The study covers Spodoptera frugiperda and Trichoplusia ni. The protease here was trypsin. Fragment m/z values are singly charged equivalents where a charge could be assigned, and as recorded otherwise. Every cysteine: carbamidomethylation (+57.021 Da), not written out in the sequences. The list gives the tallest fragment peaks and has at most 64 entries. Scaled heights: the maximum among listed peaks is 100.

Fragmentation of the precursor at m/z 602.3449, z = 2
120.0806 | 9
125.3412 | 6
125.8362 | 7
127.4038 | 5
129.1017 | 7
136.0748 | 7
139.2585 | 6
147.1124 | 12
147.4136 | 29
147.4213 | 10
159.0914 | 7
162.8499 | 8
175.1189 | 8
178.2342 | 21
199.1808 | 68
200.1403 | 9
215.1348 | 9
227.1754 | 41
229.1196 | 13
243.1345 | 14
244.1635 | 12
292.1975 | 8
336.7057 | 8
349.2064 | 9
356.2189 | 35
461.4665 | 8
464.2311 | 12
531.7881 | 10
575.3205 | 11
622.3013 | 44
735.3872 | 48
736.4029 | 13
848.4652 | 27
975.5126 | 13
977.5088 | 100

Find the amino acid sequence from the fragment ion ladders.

The precursor is at m/z 602.3449, its charge is 2+, and its neutral mass is 1202.675 Da.

y ions: C-terminus first, starting mass water plus a proton (19.018):
y1 147.1124: +128.0946 = K
y3 349.2064: +202.0940 = a gap that fits A + M, or T + T (order open)
y4 464.2311: +115.0247 = D
y6 622.3013: +158.0702 = a gap that fits A + S, or G + T (order open)
y7 735.3872: +113.0859 = L/I
y8 848.4652: +113.0780 = L/I
y9 977.5088: +129.0436 = E
Beyond the last y ion, up to the whole peptide (MH+): 226.17 = perhaps L/I + L/I

b series, reading in from the N-terminus, initial value a proton (1.007):
b2 227.1754: +226.1681 = perhaps L/I + L/I
b3 356.2189: +129.0435 = E

Combined: (226.1681 Da)ELL(158.0702 Da)D(202.0940 Da)K. These steps give only the mass of each gap. Each L may be isoleucine.

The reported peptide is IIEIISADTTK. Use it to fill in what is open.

226.1681 Da is II, whose residues add up to 226.168.
158.0702 Da is SA, whose residues add up to 158.069.
202.0940 Da is TT, whose residues add up to 202.095.
Its calculated mass is 1202.676 Da, and the precursor gives 1202.675.

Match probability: 99%
Fragment matches: 129.1017 -> y1-H2O | 147.1124 -> y1 | 199.1808 -> a2 | 227.1754 -> b2 | 243.1345 -> int(IE) | 349.2064 -> y3 | 356.2189 -> b3 | 464.2311 -> y4 | 622.3013 -> y6 | 735.3872 -> y7 | 848.4652 -> y8 | 977.5088 -> y9